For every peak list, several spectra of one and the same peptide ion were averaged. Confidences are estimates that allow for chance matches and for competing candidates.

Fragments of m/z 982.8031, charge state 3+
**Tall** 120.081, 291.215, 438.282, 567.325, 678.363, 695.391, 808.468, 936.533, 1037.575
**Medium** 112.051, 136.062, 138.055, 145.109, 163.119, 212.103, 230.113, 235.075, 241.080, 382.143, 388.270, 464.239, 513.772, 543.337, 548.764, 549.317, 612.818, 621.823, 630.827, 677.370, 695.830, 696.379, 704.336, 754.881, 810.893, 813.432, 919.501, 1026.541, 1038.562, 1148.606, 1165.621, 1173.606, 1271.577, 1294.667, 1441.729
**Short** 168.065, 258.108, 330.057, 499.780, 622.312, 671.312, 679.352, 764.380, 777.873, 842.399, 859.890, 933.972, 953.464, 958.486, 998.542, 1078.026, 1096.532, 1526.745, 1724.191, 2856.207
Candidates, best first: {"[+144.1021]-RIEGGSS[+79.9663]NVFSM[+15.9949]FEQTQIQEFK[+144.1021]": 0.65, "[+144.1021]-RIEGGS[+79.9663]SNVFSM[+15.9949]FEQTQIQEFK[+144.1021]": 0.30}
Too few site-determining ions to place the modification firmly.
Protein match: Myosin regulatory light chain 2, ventricular/cardiac muscle isoform (Myl2, P51667); Protein positions: 9-30; Taxon: Mus musculus
Annotation for the first candidate: [(291.215, "y1"), (438.282, "y2"), (695.391, "y4"), (808.468, "y5"), (1037.575, "y7"), (120.081, "imm(F)"), (678.363, "y4-NH3"), (936.533, "y6"), (567.325, "y3"), (1165.621, "y8"), (1026.541, "b9-H3PO4"), (464.239, "b8-H3PO4 2+"), (1294.667, "y9"), (677.370, "y4-H2O"), (813.432, "b7-H3PO4"), (549.317, "y3-H2O"), (1173.606, "b10-H3PO4"), (630.827, "b11-H3PO4 2+"), (382.143, "internal FSM[+15.9949]"), (919.501, "y6-NH3"), (704.336, "b12-H3PO4 2+"), (235.075, "internal SM[+15.9949]"), (230.113, "internal QT"), (1441.729, "y10"), (1271.577, "b10"), (145.109, "tag ion"), (513.772, "b9-H3PO4 2+"), (1038.562, "y7 13C"), (212.103, "internal QT-H2O"), (1148.606, "y8-NH3"), (543.337, "b3"), (1096.532, "y17-H3PO4 2+"), (671.312, "b11-NH3 2+"), (777.873, "b13-H3PO4 2+"), (842.399, "b14-H3PO4 2+"), (258.108, "internal EQ")]

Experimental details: Sample organism: Mus musculus. MS/MS fragmentation: HCD.